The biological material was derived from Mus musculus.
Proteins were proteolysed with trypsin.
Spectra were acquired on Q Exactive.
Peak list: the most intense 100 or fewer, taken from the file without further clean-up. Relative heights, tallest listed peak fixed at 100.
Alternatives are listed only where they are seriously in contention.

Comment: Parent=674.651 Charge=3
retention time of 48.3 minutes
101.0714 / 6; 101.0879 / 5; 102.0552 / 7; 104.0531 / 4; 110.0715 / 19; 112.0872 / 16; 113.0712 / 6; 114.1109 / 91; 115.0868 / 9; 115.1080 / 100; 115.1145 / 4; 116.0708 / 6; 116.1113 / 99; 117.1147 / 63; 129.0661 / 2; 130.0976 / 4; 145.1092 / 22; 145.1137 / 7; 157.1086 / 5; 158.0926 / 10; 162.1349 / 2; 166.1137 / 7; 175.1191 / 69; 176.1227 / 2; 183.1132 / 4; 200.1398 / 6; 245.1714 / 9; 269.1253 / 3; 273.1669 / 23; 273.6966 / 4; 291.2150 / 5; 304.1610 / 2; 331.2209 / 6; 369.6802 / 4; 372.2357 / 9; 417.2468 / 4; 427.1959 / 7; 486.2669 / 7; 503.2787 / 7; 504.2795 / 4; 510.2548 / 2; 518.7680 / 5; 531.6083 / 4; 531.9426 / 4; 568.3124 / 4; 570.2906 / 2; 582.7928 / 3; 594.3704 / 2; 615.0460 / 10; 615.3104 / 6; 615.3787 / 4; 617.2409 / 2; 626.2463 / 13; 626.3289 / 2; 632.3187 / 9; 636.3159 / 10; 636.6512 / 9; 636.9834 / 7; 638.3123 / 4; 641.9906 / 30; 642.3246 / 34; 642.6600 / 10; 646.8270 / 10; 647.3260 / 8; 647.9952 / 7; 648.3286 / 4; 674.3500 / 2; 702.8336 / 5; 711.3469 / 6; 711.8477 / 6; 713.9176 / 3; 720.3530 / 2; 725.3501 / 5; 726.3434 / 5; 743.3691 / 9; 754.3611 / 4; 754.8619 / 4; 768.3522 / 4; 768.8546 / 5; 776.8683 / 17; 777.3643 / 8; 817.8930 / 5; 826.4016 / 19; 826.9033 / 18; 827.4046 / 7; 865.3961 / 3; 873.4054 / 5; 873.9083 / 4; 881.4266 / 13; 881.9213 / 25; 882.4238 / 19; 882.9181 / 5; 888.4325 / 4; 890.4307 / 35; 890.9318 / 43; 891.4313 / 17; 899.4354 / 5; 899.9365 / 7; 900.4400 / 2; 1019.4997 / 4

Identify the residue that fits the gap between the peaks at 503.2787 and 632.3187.
The match is glutamate (E): gap 129.0400, residue mass 129.0426.

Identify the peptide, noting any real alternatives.
[iTRAQ4plex]-QVMEQQHRQES[Phospho]LER
ID confidence: very strong, 99%

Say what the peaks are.
101.0714: immonium Q
102.0552: immonium E
104.0531: immonium M
110.0715: immonium H
112.0872: immonium R-NH3
114.1109: reporter
115.1080: reporter
115.1145: reporter
116.1113: reporter
117.1147: reporter
145.1092: intact tag
157.1086: y1-H2O
158.0926: y1-NH3
175.1191: y1
176.1227: y1 isotope
245.1714: a1
273.1669: b1
304.1610: y2
372.2357: b2
417.2468: y3
486.2669: y4-H3PO4
503.2787: b3
504.2795: b3 isotope
518.7680: y8-H3PO4^2
582.7928: b8-NH3^2
615.3104: y5-H3PO4
632.3187: b4
641.9906: p-H3PO4^3
642.3246: p-H3PO4^3 isotope
642.6600: p-H3PO4^3 2nd isotope
711.3469: b10-NH3^2
711.8477: b10-NH3^2 isotope
743.3691: y6-H3PO4
754.3611: b11-H3PO4^2
754.8619: b11-H3PO4^2 isotope
776.8683: y12-H3PO4^2
777.3643: y12-H3PO4^2 isotope
826.4016: y13-H3PO4^2
826.9033: y13-H3PO4^2 isotope
827.4046: y13-H3PO4^2 2nd isotope
888.4325: b6

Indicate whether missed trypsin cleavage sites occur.
1 skipped, after R8.

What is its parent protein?
Ena/VASP-like protein (Evl, P70429), residues 140 to 153.

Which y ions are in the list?
y1, y2 and y3.

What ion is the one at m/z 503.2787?
You are looking at b3 at m/z 503.2787, which corresponds to the first 3 residues (QVM), charge 1+.